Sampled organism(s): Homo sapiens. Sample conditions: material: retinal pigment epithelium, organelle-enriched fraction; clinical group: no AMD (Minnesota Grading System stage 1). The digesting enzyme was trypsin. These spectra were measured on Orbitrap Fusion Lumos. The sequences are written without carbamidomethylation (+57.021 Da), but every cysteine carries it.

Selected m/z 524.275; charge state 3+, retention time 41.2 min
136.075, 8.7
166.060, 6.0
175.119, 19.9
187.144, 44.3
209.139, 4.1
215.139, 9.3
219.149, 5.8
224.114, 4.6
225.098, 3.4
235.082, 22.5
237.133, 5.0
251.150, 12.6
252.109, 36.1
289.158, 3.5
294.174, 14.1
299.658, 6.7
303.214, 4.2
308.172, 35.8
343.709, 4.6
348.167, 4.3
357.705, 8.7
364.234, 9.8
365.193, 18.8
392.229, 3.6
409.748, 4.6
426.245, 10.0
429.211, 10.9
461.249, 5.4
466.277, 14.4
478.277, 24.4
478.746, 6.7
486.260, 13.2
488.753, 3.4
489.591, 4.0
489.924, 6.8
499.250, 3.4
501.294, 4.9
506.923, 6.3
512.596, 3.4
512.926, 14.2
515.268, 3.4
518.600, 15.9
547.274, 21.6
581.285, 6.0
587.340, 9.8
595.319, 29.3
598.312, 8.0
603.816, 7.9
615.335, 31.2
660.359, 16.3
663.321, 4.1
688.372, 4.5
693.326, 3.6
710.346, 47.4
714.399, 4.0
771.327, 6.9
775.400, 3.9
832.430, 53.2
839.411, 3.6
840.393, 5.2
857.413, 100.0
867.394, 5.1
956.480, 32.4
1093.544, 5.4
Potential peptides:
  NHLLHVFDEYKR (confidence 0.99)
Chemical formula: C72H107N21O19 | Calculated monoisotopic mass: 1569.8052 Da | Explained intensity: 73% | Backbone bonds with an ion: 11 of 11 | Species: Homo sapiens | Neutral mass: 1569.803 Da | Order not shown by the fragments: none
Ions assigned:
* 136.08 = imm Y
* 175.12 = y1
* 209.14 = int(HV-28)
* 224.11 = a2
* 235.08 = b2-17
* 237.13 = int(HV)
* 251.15 = int(HL)
* 252.11 = b2
* 289.16 = y4-18(2+)
* 299.66 = b5-17(2+)
* 303.21 = y2
* 308.17 = b5(2+)
* 348.17 = b3-17
* 357.71 = b6(2+)
* 364.23 = int(HLL)
* 365.19 = b3
* 429.21 = y6(2+)
* 461.25 = b4-17
* 466.28 = y3
* 478.28 = b4
* 478.75 = y7(2+)
* 486.26 = y11(3+)
* 488.75 = b8(2+)
* 501.29 = int(HLLH)
* 518.60 = precursor-17(3+)
* 547.27 = y8(2+)
* 587.34 = a5
* 595.32 = y4
* 598.31 = b5-17
* 603.82 = y9(2+)
* 615.34 = b5
* 660.36 = y10(2+)
* 693.33 = y5-17
* 710.35 = y5
* 714.40 = b6
* 839.41 = y6-18
* 840.39 = y6-17
* 857.41 = y6
* 956.48 = y7
* 1093.54 = y8